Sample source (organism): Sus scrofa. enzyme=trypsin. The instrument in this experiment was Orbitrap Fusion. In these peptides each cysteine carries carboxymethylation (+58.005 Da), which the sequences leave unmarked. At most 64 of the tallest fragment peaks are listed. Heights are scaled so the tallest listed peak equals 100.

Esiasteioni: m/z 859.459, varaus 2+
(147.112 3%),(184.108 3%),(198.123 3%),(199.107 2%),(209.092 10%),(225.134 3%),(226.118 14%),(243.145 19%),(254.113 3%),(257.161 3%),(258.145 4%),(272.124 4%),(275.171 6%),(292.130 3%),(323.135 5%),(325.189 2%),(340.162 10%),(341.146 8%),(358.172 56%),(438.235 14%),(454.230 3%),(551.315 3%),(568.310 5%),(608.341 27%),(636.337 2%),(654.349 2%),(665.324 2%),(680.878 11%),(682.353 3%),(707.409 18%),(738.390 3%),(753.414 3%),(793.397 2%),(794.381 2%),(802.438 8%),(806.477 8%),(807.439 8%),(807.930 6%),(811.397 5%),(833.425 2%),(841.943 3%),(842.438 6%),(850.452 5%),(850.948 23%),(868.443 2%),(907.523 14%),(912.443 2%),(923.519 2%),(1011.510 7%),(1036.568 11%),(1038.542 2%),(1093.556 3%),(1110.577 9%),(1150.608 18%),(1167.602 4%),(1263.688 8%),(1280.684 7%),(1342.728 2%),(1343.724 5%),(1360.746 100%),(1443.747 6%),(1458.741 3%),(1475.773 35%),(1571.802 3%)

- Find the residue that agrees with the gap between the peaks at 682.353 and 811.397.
  Gap 129.044: glutamate (E), residue mass 129.043.

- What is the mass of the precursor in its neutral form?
  Applying (m/z − 1.00728) × 2 yields 1716.903 Da.

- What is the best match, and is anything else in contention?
  NKDPLNETVVGLYQK
Assignment confidence: very strong, 99%
Competing matches: none found

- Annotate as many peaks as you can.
  147.112 = y1+ +K, 275.171 = y2+ +Q, 438.235 = y3+ +Y, 551.315 = y4+ +L, 608.341 = y5+ +G, 707.409 = y6+ +V, 806.477 = y7+ +V, 907.523 = y8+ +T, 1036.568 = y9+ +E, 1150.608 = y10+ +N, 1263.688 = y11+ +L, 1360.746 = y12+ +P, 680.878 = y12++, 1475.773 = y13+ +D, 738.390 = y13++, 802.438 = y14++ +K, 243.145 = b2+ +NK, 358.172 = b3+ +D, 568.310 = b5+ +PL, 682.353 = b6+ +N, 811.397 = b7+ +E, 912.443 = b8+ +T, 1011.510 = b9+ +V, 1110.577 = b10+ +V, 1167.602 = b11+ +G, 1280.684 = b12+ +L, 1443.747 = b13+ +Y, 1571.802 = b14+ +Q, 257.161 = y2-H2O+, 258.145 = y2-NH3+, 1342.728 = y12-H2O+, 1343.724 = y12-NH3+, 1458.741 = y13-NH3+, 225.134 = b2-H2O+, 226.118 = b2-NH3+, 340.162 = b3-H2O+, 341.146 = b3-NH3+, 665.324 = b6-NH3+, 1093.556 = b10-NH3+, 850.452 = precursor-H2O++, 850.948 = precursor-NH3++, 292.130 = internal-YQ, 325.189 = internal-PLN, 454.230 = internal-PLNE, 654.349 = internal-PLNETV